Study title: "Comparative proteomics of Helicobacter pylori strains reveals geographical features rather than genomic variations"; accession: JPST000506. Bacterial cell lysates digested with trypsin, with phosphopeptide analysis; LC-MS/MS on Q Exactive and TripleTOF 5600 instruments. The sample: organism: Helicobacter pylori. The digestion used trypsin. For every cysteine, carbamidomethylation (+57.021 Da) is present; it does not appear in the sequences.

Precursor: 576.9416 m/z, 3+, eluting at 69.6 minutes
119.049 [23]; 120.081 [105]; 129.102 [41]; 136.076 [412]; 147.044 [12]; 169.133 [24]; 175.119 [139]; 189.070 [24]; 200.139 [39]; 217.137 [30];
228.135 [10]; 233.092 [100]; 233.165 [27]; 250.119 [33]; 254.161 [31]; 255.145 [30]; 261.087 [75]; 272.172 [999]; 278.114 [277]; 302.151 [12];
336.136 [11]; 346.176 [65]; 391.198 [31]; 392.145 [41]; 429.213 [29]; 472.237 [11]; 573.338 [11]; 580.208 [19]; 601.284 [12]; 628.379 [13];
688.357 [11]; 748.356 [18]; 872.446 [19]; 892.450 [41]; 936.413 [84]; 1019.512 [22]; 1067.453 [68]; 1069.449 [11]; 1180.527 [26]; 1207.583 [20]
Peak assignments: {"175.119": "y1 +R", "272.172": "y2 +P", "628.379": "y5 +LKD", "872.446": "y7 +ED", "1019.512": "y8 +F", "1207.583": "y10 +GM", "278.114": "b2 +YN", "391.198": "b3 +I", "254.161": "y2-H2O", "255.145": "y2-NH3", "261.087": "b2-NH3", "250.119": "a2", "189.070": "int MG", "200.139": "int NI-CO", "228.135": "int NI", "302.151": "int IMG", "336.136": "int GMF", "392.145": "int FED", "472.237": "int DLKD", "120.081": "imm(F)", "136.076": "imm(Y)"}
Rank 1: YNIMGMFEDLKDPR, probability 99%
Mods: none; Chemical formula: C76H117N19O23S2; Calculated mass: 1727.8011 Da; Error: +1.1 ppm; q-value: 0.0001; Protein: Cell division protein FtsA (ftsA, O25629); Species: Helicobacter pylori